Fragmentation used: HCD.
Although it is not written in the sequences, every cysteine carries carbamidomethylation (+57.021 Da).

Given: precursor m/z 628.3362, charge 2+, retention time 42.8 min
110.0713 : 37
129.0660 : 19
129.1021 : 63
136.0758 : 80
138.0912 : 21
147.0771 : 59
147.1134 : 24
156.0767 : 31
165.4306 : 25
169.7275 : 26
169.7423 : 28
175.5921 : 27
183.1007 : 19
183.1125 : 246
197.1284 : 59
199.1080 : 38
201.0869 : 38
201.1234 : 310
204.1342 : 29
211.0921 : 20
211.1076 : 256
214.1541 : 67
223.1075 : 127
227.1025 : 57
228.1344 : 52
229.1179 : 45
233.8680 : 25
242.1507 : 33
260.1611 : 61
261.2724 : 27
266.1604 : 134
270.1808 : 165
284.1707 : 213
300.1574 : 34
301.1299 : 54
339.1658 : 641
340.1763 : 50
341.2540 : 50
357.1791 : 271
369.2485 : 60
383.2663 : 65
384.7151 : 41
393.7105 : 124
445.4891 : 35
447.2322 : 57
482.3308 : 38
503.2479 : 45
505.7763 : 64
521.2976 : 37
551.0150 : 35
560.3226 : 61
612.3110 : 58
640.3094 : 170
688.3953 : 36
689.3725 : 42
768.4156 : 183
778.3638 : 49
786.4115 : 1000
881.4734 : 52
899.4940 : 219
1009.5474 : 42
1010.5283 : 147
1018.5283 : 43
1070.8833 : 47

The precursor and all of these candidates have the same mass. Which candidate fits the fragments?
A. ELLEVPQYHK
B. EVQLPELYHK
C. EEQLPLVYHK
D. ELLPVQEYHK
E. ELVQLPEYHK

Answer B: EVQLPELYHK.

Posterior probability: 0.99
Explained peaks: 147.1134: y1, 284.1707: y2, 447.2322: y3, 560.3226: y4, 689.3725: y5, 786.4115: y6, 393.7105: y6^2+, 899.4940: y7, 229.1179: b2, 357.1791: b3, 129.1021: y1-H2O, 266.1604: y2-H2O, 768.4156: y6-H2O, 881.4734: y7-H2O, 1009.5474: y8-H2O, 1010.5283: y8-NH3, 505.7763: y8-NH3^2+, 211.1076: b2-H2O, 339.1658: b3-H2O, 201.1234: a2, 199.1080: int PE-CO, 214.1541: int QL-CO, 227.1025: int PE, 228.1344: int VQ, 242.1507: int QL, 301.1299: int YH, 503.2479: int PELY, 640.3094: int PELYH, 110.0713: H immonium, 136.0758: Y immonium